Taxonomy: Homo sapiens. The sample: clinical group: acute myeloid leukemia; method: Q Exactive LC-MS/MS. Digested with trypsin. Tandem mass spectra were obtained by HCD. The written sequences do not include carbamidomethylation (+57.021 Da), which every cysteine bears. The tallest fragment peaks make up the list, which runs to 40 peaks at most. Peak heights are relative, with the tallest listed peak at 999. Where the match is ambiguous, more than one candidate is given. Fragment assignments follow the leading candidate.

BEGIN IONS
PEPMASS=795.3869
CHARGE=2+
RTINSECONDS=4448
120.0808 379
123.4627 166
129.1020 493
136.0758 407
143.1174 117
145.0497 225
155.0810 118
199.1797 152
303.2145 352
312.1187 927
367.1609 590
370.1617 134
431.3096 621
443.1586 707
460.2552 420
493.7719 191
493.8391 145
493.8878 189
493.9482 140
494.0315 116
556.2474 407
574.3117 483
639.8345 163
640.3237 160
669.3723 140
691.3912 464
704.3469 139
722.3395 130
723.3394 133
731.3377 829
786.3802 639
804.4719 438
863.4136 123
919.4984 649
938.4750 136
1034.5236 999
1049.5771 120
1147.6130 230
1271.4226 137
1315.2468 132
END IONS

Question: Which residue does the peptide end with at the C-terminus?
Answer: K, that is, lysine.

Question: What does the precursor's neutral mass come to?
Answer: Mass (neutral) 1588.759 Da, computed as (m/z − 1.00728) × 2.

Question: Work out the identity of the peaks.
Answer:
y(2)	303.21
y(3)	431.31
y(5)	691.39
y(6)	804.47
y(7)	919.50
y(7) 2+	460.26
y(8)	1034.52
y(9)	1147.61
y(9) 2+	574.31
y(10) 2+	639.83
y(11) 2+	704.35
b(3)	312.12
b(4)	443.16
b(5)	556.25
b(12) 2+	722.34
y(1)-H2O	129.10
a(2)	155.08
precursor-H2O 2+	786.38

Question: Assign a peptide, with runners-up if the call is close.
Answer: (pyro)-QAEMLDDLMEKRK
Est. probability: 0.99
Other contenders: none in contention

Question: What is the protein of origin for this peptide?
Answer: Adenylate kinase 2, mitochondrial (AK2, P54819), residues 107 to 119.

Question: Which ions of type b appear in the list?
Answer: b3, b4, b5 and b12.

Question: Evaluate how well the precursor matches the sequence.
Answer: Calculated m/z 795.3867 implies an error of +0.2 ppm.

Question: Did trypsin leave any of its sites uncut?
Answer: 2 left uncut: after K11 and R12.